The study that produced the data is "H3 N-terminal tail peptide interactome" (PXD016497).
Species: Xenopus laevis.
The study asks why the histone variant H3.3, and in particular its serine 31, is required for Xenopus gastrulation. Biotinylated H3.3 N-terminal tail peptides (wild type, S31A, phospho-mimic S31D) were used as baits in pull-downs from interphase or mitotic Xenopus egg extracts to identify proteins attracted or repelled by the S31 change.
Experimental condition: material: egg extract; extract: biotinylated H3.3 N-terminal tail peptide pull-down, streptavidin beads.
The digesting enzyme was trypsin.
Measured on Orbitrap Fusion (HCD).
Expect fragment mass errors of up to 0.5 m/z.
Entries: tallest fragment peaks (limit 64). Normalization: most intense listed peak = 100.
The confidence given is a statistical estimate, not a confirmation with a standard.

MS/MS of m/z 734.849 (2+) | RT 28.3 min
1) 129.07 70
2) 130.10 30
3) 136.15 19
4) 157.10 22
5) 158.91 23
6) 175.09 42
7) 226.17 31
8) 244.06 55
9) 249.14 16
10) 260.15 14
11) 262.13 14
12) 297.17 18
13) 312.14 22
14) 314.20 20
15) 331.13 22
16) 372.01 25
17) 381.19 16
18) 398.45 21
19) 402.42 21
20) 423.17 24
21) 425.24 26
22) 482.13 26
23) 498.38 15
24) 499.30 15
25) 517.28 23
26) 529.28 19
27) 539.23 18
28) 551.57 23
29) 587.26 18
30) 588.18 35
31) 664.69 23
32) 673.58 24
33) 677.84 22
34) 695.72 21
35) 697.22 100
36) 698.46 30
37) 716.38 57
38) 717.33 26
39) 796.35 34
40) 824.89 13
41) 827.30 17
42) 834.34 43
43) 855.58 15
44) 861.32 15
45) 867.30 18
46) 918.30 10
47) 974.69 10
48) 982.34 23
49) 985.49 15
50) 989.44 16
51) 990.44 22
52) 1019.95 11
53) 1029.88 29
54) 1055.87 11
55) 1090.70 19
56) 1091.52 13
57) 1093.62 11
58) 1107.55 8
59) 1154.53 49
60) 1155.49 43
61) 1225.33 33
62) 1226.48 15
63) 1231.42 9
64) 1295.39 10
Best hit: GVSAGDDAVGTGTSFK
Est. probability: 99%
Modifications: none | Calculated monoisotopic mass: 1467.6842 Da | Matched intensity: 35% | Bonds covered: 11 of 15 | Order not shown by the fragments: G1-V2, G10-T11, S14-K16
Peak identities: 381.19 [y3] | 482.13 [y4] | 539.23 [y5] | 697.22 [y7] | 796.35 [y8] | 867.30 [y9] | 982.34 [y10] | 1154.53 [y12] | 1225.33 [y13] | 157.10 [b2] | 244.06 [b3] | 372.01 [b5] | 129.07 [a2] | 1155.49 [y12 13C] | 1226.48 [y13 13C]